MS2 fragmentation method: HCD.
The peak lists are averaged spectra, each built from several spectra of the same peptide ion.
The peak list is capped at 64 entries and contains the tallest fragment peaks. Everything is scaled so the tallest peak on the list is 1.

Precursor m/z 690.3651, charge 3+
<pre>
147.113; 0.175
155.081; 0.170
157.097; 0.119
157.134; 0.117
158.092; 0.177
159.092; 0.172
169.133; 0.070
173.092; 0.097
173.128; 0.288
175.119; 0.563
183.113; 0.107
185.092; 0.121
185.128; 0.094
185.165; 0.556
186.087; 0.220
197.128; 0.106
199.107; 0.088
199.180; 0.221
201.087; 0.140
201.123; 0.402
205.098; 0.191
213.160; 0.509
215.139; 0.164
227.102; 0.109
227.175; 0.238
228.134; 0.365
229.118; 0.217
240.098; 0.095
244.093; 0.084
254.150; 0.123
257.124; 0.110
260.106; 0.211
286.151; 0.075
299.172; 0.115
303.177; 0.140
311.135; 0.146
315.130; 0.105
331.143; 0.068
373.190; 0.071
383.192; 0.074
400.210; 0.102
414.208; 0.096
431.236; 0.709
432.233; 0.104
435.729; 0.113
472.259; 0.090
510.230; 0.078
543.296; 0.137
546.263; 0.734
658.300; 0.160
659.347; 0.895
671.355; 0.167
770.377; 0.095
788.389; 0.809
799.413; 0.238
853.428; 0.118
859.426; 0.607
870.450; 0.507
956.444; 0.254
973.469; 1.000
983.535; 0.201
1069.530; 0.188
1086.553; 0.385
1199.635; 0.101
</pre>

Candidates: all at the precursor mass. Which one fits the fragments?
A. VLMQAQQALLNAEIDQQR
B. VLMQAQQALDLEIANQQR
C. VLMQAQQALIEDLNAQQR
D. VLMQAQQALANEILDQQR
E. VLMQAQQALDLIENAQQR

Chosen: A (VLMQAQQALLNAEIDQQR). Matched b and y ions by option: 17 for A, 12 for B, 13 for C, 14 for D and 13 for E.

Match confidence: 99%
Fragment assignments: 157.134 internal AL-CO; 158.092 y(1)-NH3; 173.092 internal AE-CO; 175.119 y(1); 185.128 internal AL; 185.165 a(2); 186.087 internal NA; 199.180 internal LL-CO; 201.087 internal AE; 201.123 internal ID-CO; 213.160 b(2); 227.175 internal LL; 228.134 internal LN; 229.118 internal ID; 244.093 internal DQ; 257.124 internal QQ; 260.106 internal MQ; 286.151 y(2)-NH3; 299.172 internal LNA; 303.177 y(2); 315.130 internal NAE; 331.143 internal MQA; 373.190 internal LMQ; 414.208 y(3)-NH3; 431.236 y(3); 432.233 y(3) iso1; 472.259 b(4); 543.296 b(5); 546.263 y(4); 659.347 y(5); 671.355 b(6); 770.377 y(6)-H2O; 788.389 y(6); 799.413 b(7); 853.428 b(8)-NH3; 859.426 y(7); 870.450 b(8); 956.444 y(8)-NH3; 973.469 y(8); 983.535 b(9); 1069.530 y(9)-NH3; 1086.553 y(9); 1199.635 y(10)